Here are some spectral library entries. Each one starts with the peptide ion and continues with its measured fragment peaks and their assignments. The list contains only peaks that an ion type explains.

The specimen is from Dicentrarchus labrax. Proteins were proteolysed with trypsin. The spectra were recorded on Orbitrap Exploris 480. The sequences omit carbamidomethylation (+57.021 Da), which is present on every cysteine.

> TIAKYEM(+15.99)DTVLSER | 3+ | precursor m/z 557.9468
136.075 | 3 [immonium Y],
158.092 | 1 [y1-NH3],
173.128 | 2 [internal-TV-CO],
175.119 | 9 [y1],
183.113 | 2 [internal-TV-H2O],
187.144 | 100 [a2],
189.088 | 2 [internal-DT-CO],
197.129 | 1 [b2-H2O],
199.071 | 1 [internal-DT-H2O],
200.139 | 11 [internal-AK],
201.123 | 2 [internal-TV],
215.139 | 16 [b2],
217.081 | 1 [internal-DT],
263.071 | 1 [internal-M(+15.99)D],
286.176 | 1 [b3],
287.136 | 1 [y2-NH3],
293.113 | 2 [internal-YE],
304.163 | 1 [y2],
363.203 | 4 [internal-AKY],
374.165 | 2 [y3-NH3],
391.194 | 16 [y3],
486.264 | 1 [y4-H2O],
487.251 | 2 [y4-NH3],
492.246 | 2 [internal-AKYE],
504.278 | 34 [y4],
526.242 | 2 [b9-H2O++],
535.248 | 1 [b9++],
603.347 | 19 [y5],
629.782 | 1 [y10++],
661.838 | 2 [y11-CH4SO++],
693.833 | 6 [y11++],
697.349 | 6 [y12-CH4SO++],
704.395 | 7 [y6],
706.385 | 2 [b6],
720.344 | 4 [y12-H2O++],
729.350 | 19 [y12++],
801.420 | 2 [y7-H2O],
819.424 | 8 [y7],
902.458 | 4 [y8-CH4SO],
966.455 | 4 [y8],
968.436 | 3 [b8],
1051.481 | 2 [b9-H2O],
1052.472 | 1 [b9-NH3],
1069.492 | 2 [b9],
1077.494 | 1 [y9-H2O],
1095.493 | 4 [y9],
1194.560 | 8 [y10-CH4SO],
1240.555 | 1 [y10-H2O],
1258.563 | 9 [y10]
Posterior probability: 99%

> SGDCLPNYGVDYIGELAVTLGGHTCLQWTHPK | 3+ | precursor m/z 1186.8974
129.102 | 34 [y1-H2O],
133.043 | 23 [immonium C(cam)],
136.076 | 31 [immonium Y],
147.113 | 11 [y1],
159.092 | 10 [immonium W],
244.166 | 26 [y2],
260.088 | 26 [b3],
375.165 | 17 [internal-PNY],
381.226 | 15 [y3],
392.124 | 17 [a4],
420.119 | 52 [b4],
432.186 | 10 [internal-PNYG],
482.275 | 9 [y4],
505.207 | 38 [a5],
515.193 | 14 [b5-H2O],
531.256 | 17 [internal-PNYGV],
533.202 | 41 [b5],
645.314 | 15 [y10-H2O++],
646.289 | 28 [internal-PNYGVD],
668.353 | 14 [y5],
711.341 | 12 [y12++],
818.406 | 18 [y14++],
1053.041 | 23 [y19++],
1069.533 | 9 [y8],
1109.563 | 14 [y20++],
1170.568 | 20 [y9],
1191.112 | 17 [y21++],
1248.624 | 25 [y22++],
1326.676 | 37 [y24++],
1364.661 | 17 [y11],
1408.208 | 19 [y25++],
1421.680 | 39 [y12],
1465.229 | 9 [y26++],
1504.740 | 18 [y27-H2O++],
1513.750 | 100 [y27++],
1516.739 | 9 [y13-H2O],
1534.743 | 17 [y13],
1635.808 | 37 [y14],
1734.884 | 17 [y15],
1805.915 | 16 [y16]
Posterior probability: 99%